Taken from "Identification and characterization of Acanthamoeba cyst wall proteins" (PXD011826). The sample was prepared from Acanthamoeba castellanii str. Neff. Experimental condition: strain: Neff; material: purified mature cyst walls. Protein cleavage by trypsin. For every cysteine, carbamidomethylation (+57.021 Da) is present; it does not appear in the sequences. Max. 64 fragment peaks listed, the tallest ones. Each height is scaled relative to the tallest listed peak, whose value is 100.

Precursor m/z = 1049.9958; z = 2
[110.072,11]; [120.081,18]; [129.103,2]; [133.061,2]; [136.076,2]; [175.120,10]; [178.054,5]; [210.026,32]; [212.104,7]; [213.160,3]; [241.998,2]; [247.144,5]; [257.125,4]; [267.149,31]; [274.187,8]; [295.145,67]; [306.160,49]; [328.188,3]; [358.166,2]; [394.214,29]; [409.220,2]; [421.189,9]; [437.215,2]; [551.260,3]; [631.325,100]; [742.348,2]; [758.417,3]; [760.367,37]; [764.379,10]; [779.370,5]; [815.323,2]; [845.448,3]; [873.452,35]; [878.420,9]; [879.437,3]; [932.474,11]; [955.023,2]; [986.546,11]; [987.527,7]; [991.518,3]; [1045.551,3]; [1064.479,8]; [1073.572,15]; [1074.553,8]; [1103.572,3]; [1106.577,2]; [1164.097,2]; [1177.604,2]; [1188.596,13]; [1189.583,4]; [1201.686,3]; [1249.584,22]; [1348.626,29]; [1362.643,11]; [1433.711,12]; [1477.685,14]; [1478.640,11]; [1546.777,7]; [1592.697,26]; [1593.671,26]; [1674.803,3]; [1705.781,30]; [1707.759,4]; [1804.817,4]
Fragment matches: 175.120 -> y1, 306.160 -> y2, 421.189 -> y3, 631.325 -> y5, 760.367 -> y6, 873.452 -> y7, 986.546 -> y8, 1073.572 -> y9, 1188.596 -> y10, 1348.626 -> y11, 1592.697 -> y13, 1705.781 -> y14, 295.145 -> b2, 394.214 -> b3, 267.149 -> a2, 213.160 -> internal VL, 247.144 -> internal FV, 328.188 -> internal VLD, 120.081 -> imm(F)
Possible sequences:
1. FFVLDECDSLLEPIDMR | 0.99
Precursor error: +0.9 ppm
Share of listed intensity explained: 64%
Backbone bonds with an ion: 13 of 16
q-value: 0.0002
Taxon: Acanthamoeba castellanii
Observed mass: 2097.977 Da
Order not shown by the fragments: D5-E6, P13-I14